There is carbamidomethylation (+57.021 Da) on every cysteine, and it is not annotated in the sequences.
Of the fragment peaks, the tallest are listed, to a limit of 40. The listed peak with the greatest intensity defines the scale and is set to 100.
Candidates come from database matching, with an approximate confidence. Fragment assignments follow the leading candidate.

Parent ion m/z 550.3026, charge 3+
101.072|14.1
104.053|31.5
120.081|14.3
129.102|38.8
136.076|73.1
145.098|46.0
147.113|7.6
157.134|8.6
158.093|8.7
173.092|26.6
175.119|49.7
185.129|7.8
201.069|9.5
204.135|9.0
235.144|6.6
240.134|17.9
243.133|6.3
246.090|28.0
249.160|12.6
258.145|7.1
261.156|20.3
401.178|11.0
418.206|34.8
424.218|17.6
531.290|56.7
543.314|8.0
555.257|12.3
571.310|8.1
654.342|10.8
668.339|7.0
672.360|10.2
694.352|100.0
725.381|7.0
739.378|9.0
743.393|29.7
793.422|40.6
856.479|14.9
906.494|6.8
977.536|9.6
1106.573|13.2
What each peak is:
mz,ion
175.119,y1
418.206,y3
531.290,y4
694.352,y5
793.422,y6
906.494,y7
977.536,y8
1106.573,y9
173.092,b2
543.314,b5
672.360,b6
743.393,b7
856.479,b8
158.093,y1-NH3
401.178,y3-NH3
654.342,b6-H2O
725.381,b7-H2O
145.098,a2
157.134,internal AI-CO
185.129,internal AI
240.134,internal EK-H2O
243.133,internal IE
258.145,internal EK
101.072,imm Q
136.076,imm Y
Top candidate: TAIEKEAIVYLQDR
Confidence: 99%
Alternative assignments: none
Modified residues: none; Formula: C73H121N19O24; Calculated monoisotopic mass: 1647.8832 Da; Intensity explained: 73%; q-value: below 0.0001

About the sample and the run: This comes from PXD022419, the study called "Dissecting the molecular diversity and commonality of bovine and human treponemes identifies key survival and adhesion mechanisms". enzyme=trypsin. Instrument of acquisition: Q Exactive.